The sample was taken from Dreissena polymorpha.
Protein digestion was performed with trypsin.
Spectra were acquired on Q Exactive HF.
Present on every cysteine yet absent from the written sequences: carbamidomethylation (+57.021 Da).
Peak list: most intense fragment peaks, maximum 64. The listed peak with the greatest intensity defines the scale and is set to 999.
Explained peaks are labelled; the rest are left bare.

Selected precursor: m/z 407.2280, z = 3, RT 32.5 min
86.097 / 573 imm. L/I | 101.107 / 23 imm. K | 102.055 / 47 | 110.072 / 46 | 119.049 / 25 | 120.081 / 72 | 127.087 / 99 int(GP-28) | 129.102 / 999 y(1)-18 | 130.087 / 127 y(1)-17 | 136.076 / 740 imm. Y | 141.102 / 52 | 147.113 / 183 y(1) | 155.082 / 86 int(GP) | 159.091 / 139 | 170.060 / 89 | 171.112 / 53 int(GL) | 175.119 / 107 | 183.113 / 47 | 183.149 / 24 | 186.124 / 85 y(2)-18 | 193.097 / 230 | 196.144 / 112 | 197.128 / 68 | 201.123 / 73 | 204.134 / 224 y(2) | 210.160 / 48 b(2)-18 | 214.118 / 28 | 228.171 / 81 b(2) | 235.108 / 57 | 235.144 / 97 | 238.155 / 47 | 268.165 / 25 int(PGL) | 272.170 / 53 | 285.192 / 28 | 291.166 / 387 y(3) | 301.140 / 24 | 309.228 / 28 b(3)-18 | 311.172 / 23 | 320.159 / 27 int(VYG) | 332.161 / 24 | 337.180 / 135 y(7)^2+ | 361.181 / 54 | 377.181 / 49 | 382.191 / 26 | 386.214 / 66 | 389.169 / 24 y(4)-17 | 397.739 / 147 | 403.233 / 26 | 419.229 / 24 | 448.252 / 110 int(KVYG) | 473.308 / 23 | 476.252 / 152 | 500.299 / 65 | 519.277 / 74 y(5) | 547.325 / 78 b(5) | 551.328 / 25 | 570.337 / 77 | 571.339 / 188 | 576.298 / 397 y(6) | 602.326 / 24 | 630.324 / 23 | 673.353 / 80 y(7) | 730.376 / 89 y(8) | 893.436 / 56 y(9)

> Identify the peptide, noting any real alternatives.
VKVYGPGLDSGK, probability 99%